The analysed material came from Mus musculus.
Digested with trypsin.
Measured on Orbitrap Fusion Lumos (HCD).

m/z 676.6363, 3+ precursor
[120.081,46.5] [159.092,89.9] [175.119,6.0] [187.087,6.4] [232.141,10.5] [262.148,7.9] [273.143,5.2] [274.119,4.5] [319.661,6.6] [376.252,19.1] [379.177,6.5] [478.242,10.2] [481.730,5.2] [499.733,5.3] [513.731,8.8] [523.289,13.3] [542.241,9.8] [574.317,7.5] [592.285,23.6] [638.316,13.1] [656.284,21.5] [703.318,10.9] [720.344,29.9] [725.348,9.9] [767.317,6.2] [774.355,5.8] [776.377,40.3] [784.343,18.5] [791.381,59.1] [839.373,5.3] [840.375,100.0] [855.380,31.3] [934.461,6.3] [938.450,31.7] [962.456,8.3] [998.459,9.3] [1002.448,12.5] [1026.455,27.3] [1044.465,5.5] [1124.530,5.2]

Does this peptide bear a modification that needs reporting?
Yes (a TMTpro tag on the N-terminus, oxidation on M2 and oxidation on M12).

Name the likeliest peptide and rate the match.
* (tmtpro)-AM(ox)DSDWFAQNYM(ox)GR - confident

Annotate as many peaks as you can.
{"120.08": "immonium F", "159.09": "immonium W", "175.12": "y1", "232.14": "y2", "376.25": "b1", "379.18": "y3", "478.24": "y4-CH4SO", "523.29": "b2", "542.24": "y4", "574.32": "b3-CH4SO", "592.29": "y5-CH4SO", "638.32": "b3", "656.28": "y5", "720.34": "y6-CH4SO", "725.35": "b4", "767.32": "y6-NH3", "776.38": "b5-CH4SO", "784.34": "y6", "791.38": "y7-CH4SO", "840.38": "b5", "855.38": "y7", "938.45": "y8-CH4SO", "962.46": "b6-CH4SO", "998.46": "a6", "1002.45": "y8", "1026.46": "b6", "1124.53": "y9-CH4SO"}

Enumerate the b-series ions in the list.
b1, b2, b3, b4, b5 and b6.

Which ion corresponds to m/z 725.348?
m/z 725.348, ion b4, the first 4 residues (AMDS), charge 1+.

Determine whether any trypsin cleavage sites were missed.
No site was missed.

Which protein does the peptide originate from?
Trifunctional enzyme subunit beta, mitochondrial (Hadhb, Q99JY0), residues 393 to 406.